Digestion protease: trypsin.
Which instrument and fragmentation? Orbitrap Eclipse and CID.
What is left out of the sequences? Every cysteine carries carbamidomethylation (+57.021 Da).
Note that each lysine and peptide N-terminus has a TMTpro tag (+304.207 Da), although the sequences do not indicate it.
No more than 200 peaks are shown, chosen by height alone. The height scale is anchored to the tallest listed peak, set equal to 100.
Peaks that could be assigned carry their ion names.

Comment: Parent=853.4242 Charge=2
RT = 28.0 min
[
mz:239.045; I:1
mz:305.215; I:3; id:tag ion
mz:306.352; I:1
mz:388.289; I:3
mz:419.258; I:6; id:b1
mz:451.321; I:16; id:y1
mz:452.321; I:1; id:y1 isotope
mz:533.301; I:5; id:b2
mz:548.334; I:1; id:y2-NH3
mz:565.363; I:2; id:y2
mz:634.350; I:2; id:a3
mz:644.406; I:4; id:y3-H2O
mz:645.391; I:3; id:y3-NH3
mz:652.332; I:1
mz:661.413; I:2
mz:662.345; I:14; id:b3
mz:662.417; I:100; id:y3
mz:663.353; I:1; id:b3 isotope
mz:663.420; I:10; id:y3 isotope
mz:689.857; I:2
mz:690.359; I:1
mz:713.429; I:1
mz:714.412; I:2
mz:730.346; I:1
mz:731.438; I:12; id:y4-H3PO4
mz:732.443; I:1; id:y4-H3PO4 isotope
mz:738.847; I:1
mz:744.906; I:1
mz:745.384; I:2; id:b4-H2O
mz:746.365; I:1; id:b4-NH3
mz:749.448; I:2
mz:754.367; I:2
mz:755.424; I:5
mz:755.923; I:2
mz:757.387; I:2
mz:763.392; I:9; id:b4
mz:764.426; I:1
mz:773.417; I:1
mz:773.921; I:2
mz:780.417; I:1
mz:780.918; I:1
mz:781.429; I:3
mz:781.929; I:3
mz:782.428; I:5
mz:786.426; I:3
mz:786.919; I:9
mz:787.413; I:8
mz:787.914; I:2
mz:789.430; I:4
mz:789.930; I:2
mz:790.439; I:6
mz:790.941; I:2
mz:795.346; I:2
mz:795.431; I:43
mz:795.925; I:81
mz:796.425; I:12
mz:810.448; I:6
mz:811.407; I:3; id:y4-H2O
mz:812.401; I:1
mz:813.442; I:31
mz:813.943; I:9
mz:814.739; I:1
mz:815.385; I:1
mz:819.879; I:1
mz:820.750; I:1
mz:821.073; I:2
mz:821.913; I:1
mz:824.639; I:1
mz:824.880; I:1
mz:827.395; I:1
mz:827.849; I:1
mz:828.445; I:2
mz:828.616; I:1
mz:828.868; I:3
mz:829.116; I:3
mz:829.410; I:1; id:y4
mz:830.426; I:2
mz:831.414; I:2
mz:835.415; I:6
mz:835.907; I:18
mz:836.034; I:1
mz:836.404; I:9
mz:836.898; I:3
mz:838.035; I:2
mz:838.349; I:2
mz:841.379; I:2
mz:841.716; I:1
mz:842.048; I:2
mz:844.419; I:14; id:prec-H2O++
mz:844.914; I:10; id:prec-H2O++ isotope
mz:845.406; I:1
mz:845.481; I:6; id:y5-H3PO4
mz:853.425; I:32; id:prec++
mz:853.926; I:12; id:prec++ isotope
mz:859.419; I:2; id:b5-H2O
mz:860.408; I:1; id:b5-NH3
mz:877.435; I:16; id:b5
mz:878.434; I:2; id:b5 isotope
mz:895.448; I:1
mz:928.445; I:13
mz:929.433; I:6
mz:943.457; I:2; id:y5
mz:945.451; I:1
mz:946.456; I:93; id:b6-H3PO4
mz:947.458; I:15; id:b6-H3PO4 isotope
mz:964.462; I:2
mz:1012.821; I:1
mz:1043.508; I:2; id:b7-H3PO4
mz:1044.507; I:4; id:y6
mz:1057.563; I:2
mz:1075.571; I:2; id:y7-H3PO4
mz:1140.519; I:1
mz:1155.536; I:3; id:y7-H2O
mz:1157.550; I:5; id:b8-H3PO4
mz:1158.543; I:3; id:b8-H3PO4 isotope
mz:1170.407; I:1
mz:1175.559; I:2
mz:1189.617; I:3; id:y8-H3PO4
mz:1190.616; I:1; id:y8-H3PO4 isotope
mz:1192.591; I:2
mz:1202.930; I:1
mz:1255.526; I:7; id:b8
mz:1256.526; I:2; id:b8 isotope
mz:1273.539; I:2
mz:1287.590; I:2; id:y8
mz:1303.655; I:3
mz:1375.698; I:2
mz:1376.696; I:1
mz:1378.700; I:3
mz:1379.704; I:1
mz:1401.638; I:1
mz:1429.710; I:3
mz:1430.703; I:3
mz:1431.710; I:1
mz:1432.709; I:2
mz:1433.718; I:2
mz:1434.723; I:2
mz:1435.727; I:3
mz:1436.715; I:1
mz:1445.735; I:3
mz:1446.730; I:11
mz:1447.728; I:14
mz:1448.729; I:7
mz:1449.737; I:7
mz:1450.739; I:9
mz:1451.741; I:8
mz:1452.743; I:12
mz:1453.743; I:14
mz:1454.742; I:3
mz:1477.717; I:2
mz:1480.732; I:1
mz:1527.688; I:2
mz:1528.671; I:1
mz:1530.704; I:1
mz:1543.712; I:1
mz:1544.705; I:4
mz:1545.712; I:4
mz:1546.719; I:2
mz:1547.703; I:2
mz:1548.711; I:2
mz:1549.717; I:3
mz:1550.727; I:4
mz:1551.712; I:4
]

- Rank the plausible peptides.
  NNETNS[Phospho]PNK (near certain, 99%)

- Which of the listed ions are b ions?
  b1, b2, b3, b4, b5 and b8.

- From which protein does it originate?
  Heat shock protein 110 (PF3D7_0708800, Q8IC01), residues 584 to 592.

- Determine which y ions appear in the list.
  y1, y2, y3, y4, y5, y6 and y8.